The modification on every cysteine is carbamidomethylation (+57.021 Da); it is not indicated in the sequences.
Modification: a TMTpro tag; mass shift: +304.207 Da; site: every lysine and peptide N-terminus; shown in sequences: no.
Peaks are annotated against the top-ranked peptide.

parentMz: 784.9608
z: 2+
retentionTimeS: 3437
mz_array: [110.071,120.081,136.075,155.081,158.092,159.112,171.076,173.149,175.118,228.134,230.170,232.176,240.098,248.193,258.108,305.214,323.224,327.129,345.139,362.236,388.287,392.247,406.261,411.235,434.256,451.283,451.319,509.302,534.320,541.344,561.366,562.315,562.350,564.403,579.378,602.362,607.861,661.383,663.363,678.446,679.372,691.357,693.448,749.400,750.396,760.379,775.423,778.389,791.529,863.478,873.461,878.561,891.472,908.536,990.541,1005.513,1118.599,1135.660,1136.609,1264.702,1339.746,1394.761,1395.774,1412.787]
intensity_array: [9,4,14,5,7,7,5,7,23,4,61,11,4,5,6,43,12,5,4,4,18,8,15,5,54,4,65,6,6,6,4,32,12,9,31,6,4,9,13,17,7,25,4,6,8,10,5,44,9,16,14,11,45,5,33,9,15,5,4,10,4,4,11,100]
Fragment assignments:
m/z 228.134: VQ internal
m/z 240.098: QE-H2O internal
m/z 258.108: QE internal
m/z 305.214: tag ion
m/z 327.129: QES-H2O internal
m/z 345.139: QES internal
m/z 406.261: a1
m/z 434.256: b1
m/z 451.319: y1
m/z 534.320: a2
m/z 561.366: y2-H2O
m/z 562.315: b2
m/z 562.350: y2-NH3
m/z 579.378: y2
m/z 663.363: a3
m/z 678.446: y3
m/z 691.357: b3
m/z 750.396: a4
m/z 760.379: b4-H2O
m/z 778.389: b4
m/z 791.529: y4
m/z 863.478: a5
m/z 873.461: b5-H2O
m/z 878.561: y5
m/z 891.472: b5
m/z 990.541: b6
m/z 1118.599: b7
m/z 1135.660: y7
Putative IDs:
#1 EQESLVQK: almost certain, 99%
Molecular formula: C56[13C]14H119N13[15N]4O22 | Theoretical neutral mass: 1567.9067 Da | Error: +0.2 ppm | Explained intensity: 57% | Backbone bonds with an ion: 7 of 7 | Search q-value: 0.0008 | Measured neutral mass: 1567.907 Da | Residues whose order the peaks leave open: none

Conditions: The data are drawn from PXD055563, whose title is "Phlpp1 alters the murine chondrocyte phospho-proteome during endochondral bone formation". Species of origin: Mus musculus. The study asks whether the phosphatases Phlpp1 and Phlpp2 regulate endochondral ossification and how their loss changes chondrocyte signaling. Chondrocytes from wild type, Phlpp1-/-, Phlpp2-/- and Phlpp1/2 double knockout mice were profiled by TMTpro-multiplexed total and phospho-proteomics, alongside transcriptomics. For digestion, trypsin was used. Mass spectrometer: Orbitrap Fusion Lumos.